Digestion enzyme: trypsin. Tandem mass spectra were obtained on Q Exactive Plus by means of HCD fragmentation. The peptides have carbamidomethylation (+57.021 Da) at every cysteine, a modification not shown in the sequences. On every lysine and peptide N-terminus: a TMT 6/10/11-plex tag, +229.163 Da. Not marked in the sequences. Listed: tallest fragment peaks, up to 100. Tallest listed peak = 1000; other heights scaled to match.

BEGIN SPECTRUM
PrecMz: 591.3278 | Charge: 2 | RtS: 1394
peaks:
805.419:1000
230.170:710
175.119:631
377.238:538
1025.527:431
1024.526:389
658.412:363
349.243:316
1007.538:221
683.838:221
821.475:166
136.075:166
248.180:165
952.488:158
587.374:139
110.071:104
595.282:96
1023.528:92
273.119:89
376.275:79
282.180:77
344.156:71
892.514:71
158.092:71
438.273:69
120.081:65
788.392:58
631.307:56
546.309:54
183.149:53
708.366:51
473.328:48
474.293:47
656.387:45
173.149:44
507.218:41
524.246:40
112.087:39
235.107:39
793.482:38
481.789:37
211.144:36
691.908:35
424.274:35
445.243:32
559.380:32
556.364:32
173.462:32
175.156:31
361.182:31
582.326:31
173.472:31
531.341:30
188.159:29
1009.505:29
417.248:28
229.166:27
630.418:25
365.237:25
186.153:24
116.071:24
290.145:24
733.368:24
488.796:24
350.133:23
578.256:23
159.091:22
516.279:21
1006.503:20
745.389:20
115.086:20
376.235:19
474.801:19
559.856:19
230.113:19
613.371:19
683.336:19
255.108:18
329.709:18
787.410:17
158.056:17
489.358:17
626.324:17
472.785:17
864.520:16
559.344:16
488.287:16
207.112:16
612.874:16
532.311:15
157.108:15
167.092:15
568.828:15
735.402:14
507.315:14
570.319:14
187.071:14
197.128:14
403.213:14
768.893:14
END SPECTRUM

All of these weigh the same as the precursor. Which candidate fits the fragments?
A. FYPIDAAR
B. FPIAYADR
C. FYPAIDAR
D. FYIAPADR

The answer is B, FPIAYADR. Tally of matched b and y ions: 5 for A, 15 for B, 7 for C and 9 for D.

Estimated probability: 99%
Annotated peaks:
  805.419 y7+
  230.170 whole tag
  175.119 y1+
  377.238 b1+
  658.412 b4+
  349.243 a1+
  1007.538 b7+
  821.475 b5+
  136.075 imm(Y)
  587.374 b3+
  595.282 y5+
  273.119 y2-NH3+
  282.180 internal PIA
  344.156 y3-NH3+
  892.514 b6+
  158.092 y1-NH3+
  120.081 imm(F)
  788.392 y7-NH3+
  631.307 internal PIAYAD
  183.149 internal PI-CO
  708.366 y6+
  474.293 b2+
  507.218 y4-NH3+
  524.246 y4+
  112.087 imm(R-NH3)
  235.107 internal AY
  793.482 a5+
  211.144 internal PI
  445.243 internal PIAY
  559.380 a3+
  361.182 y3+
  582.326 precursor-H2O++
  630.418 a4+
  290.145 y2+
  350.133 internal YAD
  578.256 y5-NH3+
  516.279 internal PIAYA
  787.410 y7-H2O+
  864.520 a6+
  207.112 internal AY-CO
  157.108 y1-H2O+
  187.071 internal AD
  403.213 y7++